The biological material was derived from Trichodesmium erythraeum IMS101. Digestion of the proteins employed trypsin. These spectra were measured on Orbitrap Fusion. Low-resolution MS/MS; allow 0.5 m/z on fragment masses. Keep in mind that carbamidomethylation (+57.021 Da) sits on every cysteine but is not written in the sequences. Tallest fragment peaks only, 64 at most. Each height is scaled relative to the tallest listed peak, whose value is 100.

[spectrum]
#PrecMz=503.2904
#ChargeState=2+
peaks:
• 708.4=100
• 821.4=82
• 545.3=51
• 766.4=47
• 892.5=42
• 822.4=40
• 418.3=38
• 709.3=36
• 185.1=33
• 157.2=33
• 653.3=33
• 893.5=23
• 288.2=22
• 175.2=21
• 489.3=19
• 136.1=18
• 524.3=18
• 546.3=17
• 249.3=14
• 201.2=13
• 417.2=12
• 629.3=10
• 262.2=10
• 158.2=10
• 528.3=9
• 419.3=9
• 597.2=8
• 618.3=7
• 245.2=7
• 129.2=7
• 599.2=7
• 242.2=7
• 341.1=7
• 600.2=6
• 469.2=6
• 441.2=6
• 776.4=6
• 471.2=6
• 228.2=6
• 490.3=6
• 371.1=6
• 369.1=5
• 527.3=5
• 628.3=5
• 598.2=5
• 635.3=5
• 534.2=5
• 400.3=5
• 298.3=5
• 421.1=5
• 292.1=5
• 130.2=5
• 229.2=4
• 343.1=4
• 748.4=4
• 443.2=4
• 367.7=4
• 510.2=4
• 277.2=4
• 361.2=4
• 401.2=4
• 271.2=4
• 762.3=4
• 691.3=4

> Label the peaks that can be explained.
* 136.1 = Y immonium
* 157.2 = a(2)
* 175.2 = y(1)
* 185.1 = b(2)
* 271.2 = y(2)-NH3
* 288.2 = y(2)
* 298.3 = b(3)
* 400.3 = y(3)-NH3
* 417.2 = y(3)
* 527.3 = y(4)-H2O
* 528.3 = y(4)-NH3
* 545.3 = y(4)
* 546.3 = y(4) isotope
* 691.3 = y(5)-NH3
* 708.4 = y(5)
* 709.3 = y(5) isotope
* 821.4 = y(6)
* 822.4 = y(6) isotope
* 892.5 = y(7)
* 893.5 = y(7) isotope

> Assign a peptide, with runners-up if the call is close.
LALYQELR (0.99)

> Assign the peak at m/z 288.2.
m/z: 288.2 | Ion: y(2) | Description: the last 2 residues (LR), charge 1+

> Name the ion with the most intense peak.
The peak at m/z 708.4 comes from y(5), that is, the last 5 residues (YQELR), charge 1+.